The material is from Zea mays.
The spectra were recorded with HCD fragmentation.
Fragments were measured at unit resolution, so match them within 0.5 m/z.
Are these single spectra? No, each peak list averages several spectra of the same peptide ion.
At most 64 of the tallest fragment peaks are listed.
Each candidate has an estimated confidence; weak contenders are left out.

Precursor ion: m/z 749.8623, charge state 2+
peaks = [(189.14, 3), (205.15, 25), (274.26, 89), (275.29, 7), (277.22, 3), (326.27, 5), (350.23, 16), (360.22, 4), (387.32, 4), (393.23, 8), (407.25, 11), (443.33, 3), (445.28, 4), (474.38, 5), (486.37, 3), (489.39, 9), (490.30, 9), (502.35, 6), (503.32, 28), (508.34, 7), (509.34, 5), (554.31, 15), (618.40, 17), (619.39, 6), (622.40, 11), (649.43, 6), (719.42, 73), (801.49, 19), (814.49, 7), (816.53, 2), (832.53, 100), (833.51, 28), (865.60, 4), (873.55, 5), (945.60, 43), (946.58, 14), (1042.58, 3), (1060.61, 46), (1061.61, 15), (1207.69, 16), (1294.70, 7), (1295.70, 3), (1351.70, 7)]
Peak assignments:
y7: 832.53
y2: 274.26
y6: 719.42
y9: 1060.61
y8: 945.60
y7 M+1: 833.51
y4: 503.32
b2: 205.15
y5: 618.40
y10: 1207.69
y9 M+1: 1061.61
b5: 554.31
y8 M+1: 946.58
y11: 1294.70
y12: 1351.70
y7-H2O: 814.49
b6-H2O: 649.43
y5 M+1: 619.39
y6²⁺: 360.22
y9-H2O: 1042.58
y4-NH3: 486.37
y11 M+1: 1295.70
Likeliest peptide: FGSFDILTDNDVR
Confidence: confident, 99%
Modified residues: none | Molecular formula: C66H99N17O23 | Monoisotopic mass: 1497.7100 Da | Explained intensity: 79% | Order taken from the database: N10-D11, V12-R13